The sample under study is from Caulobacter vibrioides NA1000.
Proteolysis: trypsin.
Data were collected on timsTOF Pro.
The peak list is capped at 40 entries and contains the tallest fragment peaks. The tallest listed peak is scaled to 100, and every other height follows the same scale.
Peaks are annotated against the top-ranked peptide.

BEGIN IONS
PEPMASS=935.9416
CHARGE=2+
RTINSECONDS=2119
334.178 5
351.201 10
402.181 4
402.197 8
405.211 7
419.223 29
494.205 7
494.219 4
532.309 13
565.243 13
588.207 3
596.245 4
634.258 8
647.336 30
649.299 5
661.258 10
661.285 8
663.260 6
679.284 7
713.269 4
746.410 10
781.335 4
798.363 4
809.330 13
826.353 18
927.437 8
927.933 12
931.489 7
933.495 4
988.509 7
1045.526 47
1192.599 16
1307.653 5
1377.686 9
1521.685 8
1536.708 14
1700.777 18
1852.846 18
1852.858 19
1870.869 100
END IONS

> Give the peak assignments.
{"1870.869": "precursor", "1045.526": "y(11)", "647.336": "y(6)", "419.223": "y(4)", "1700.777": "y(16)", "826.353": "b(7)", "1192.599": "y(12)", "1536.708": "b(15)-NH3", "565.243": "b(5)", "532.309": "y(5)", "809.330": "b(7)-NH3", "927.933": "precursor-NH3^2 M+1", "746.410": "y(7)", "1377.686": "y(14)", "927.437": "precursor-NH3^2", "402.197": "y(4)-NH3", "661.285": "b(6)-H2O", "988.509": "y(10)", "494.205": "b(4)", "679.284": "b(6)", "931.489": "y(9)", "334.178": "b(3)", "798.363": "a(7)"}

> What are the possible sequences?
GLYC(cam)ANFGGGQVDITNGK, 0.99

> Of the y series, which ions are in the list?
y4, y5, y6, y7, y9, y10, y11, y12, y14 and y16.

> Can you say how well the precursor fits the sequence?
Taking 935.9413 as the calculated m/z, the error equals +0.4 ppm.